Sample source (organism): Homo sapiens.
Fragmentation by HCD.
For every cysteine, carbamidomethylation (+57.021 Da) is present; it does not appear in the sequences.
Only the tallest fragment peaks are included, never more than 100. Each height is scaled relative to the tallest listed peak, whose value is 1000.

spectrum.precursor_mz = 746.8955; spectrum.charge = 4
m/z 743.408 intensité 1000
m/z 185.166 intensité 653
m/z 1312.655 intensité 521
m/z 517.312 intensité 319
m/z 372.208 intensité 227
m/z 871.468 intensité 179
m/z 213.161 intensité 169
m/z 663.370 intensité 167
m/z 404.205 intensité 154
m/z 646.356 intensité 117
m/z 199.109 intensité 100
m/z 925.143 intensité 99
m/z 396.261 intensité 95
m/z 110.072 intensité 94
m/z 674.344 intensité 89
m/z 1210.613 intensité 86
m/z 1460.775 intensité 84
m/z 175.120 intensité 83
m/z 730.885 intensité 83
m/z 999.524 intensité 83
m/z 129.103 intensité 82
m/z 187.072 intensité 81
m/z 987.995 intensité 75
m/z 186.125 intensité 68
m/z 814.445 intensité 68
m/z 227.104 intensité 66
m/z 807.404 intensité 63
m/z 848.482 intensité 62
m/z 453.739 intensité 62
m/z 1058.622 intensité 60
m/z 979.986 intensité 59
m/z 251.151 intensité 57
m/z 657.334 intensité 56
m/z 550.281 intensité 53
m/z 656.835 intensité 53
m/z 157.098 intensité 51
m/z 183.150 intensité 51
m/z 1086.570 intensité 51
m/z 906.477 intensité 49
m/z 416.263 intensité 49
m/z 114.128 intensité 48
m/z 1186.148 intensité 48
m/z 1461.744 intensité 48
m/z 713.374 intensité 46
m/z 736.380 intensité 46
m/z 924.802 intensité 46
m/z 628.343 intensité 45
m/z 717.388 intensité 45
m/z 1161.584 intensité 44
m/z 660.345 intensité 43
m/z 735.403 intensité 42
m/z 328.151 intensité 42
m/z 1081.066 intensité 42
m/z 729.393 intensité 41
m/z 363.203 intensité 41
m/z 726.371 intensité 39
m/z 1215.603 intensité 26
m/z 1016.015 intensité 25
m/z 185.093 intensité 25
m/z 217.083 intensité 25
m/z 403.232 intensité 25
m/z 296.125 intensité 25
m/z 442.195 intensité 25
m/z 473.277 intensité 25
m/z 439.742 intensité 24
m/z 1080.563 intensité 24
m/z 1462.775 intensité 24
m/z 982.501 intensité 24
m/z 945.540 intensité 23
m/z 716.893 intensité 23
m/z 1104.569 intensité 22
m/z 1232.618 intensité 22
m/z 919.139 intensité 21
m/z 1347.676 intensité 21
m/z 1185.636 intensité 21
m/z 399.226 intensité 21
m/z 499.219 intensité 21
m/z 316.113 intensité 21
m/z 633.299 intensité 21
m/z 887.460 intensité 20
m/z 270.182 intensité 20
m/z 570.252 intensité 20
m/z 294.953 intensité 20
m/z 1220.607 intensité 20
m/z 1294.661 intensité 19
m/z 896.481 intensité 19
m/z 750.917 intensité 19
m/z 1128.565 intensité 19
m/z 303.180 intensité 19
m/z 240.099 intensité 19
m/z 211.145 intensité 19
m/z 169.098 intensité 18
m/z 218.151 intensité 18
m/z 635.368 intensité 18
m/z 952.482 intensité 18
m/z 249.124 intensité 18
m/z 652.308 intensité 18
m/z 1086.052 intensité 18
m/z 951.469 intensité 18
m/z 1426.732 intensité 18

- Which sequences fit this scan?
  VLGEESPLGKPAMLHLPSEQGAPETLQR
Estimated confidence: 99%
Close rivals: none found

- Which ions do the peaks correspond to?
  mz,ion
110.072,H immonium
157.098,internal SP-CO
169.098,internal PA
175.120,y1
183.150,internal PL-CO
185.093,internal SP
185.166,a2
186.125,internal GK
187.072,internal GE
199.109,internal PE-CO
211.145,internal PL
213.161,b2
217.083,internal ES
227.104,internal PE
251.151,internal LH
270.182,b3
303.180,y2
316.113,internal GEE
328.151,internal PET
363.203,y6-H2O++
372.208,y6++
396.261,internal PLGK
399.226,b4
416.263,y3
442.195,internal PSEQ
499.219,internal PSEQG
517.312,y4
550.281,internal PAMLH
570.252,internal PSEQGA
628.343,y5-H2O
646.356,y5
656.835,y12++
657.334,y12++ iso1
663.370,internal PAMLHL
713.374,y13++
743.408,y6
814.445,y7
871.468,y8
924.802,y26+++
925.143,y26+++ iso1
982.501,y9-NH3
999.524,y9
1080.563,y20++
1081.066,y20++ iso1
1128.565,y10
1185.636,y22++
1186.148,y22++ iso1
1215.603,y11
1312.655,y12

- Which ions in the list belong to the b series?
  b2, b3 and b4.

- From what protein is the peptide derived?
  NF-kappa-B essential modulator (IKBKG, Q9Y6K9), residues 26 to 53.